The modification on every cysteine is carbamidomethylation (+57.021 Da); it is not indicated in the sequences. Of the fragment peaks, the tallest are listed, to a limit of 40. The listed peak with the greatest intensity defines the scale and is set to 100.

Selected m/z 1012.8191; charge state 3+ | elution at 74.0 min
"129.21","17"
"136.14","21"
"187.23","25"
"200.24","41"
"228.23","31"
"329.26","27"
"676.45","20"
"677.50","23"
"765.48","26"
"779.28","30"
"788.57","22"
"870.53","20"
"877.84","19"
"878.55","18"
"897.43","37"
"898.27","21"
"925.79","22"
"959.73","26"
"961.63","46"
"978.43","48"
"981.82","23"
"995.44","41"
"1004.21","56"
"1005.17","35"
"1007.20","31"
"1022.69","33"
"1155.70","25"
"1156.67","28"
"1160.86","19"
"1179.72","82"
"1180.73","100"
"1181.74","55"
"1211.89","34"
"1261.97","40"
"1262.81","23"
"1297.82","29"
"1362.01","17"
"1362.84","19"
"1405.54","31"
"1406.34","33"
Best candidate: NLSEATTDDELKTTFGQYGSISSAVVM[Oxidation]R - 0.90
Chemical formula: C128H206N34O49S
Precursor error: -1.3 ppm
Matched intensity: 24%
Bonds covered: 7 of 27
Order not fixed by the main ion series: N1-L2, E4-A5, D8-Y18, G19-S20, S22-R28
Peak identities: 765.48 y7+; 878.55 y8+; 1022.69 y10+; 1160.86 y21++; 1261.97 y23++; 1362.01 y25++; 1405.54 y26++; 228.23 b2+; 200.24 a2+; 1007.20 precursor-H2O+++; 136.14 Imm-Y

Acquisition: The origin of the sample is Arabidopsis thaliana. The sample: material: seedlings; time: 10 days old. The peptides result from digestion with trypsin. MS/MS acquired on Orbitrap Fusion. Expect fragment mass errors of up to 0.5 m/z.